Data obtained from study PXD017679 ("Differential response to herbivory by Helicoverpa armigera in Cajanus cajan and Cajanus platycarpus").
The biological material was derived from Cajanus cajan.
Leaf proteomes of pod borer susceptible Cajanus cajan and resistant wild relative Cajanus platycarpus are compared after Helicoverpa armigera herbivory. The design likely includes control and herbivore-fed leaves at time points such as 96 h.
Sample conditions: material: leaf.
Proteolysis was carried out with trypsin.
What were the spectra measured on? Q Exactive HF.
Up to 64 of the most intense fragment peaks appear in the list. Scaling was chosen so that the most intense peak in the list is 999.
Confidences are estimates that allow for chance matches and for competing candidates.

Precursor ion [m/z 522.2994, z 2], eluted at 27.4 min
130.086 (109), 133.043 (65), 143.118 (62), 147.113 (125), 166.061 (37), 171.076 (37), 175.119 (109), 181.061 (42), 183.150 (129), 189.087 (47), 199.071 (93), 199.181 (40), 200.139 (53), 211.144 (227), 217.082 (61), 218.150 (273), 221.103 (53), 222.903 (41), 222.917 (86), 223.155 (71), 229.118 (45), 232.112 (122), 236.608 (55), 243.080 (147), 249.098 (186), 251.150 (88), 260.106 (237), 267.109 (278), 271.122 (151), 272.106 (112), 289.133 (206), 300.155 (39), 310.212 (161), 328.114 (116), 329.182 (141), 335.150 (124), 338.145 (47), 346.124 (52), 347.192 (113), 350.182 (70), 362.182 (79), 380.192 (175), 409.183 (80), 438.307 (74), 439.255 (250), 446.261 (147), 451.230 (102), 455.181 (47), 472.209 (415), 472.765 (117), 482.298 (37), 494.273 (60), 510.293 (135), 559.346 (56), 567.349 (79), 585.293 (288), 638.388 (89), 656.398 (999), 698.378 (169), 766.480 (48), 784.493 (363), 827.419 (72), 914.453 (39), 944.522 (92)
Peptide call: VC[Carbamidomethyl]KPLVEAK
How sure: confident, 99%
Modified residues: carbamidomethylation on C2; Monoisotopic mass: 1042.5845 Da; Matched intensity: 46%; Precursor neutral mass: 1042.584 Da; Residues the ladder does not order: none
Peaks accounted for:
- 130.09: y1-NH3+
- 133.04: C(cam) immonium
- 147.11: y1+
- 200.14: y2-H2O+
- 218.15: y2+
- 232.11: a2+
- 260.11: b2+
- 300.16: internal-VEA
- 310.21: internal-PLV
- 329.18: y3-H2O+
- 347.19: y3+
- 438.31: internal-KPLV
- 439.26: internal-PLVE
- 446.26: y4+
- 472.77: y8++
- 510.29: internal-PLVEA
- 559.35: y5+
- 638.39: y6-H2O+
- 656.40: y6+
- 766.48: y7-H2O+
- 784.49: y7+
- 944.52: y8+
Probably mixed in: ESELIHC[Carbamidomethyl]R, charge 2, m/z 522.25; its peaks: y1+ 175.12, b2+ 217.08, y2+ 335.15, b3+ 346.12, y3+ 472.21, y4+ 585.29, y5+ 698.38, y6+ 827.42, y7+ 914.45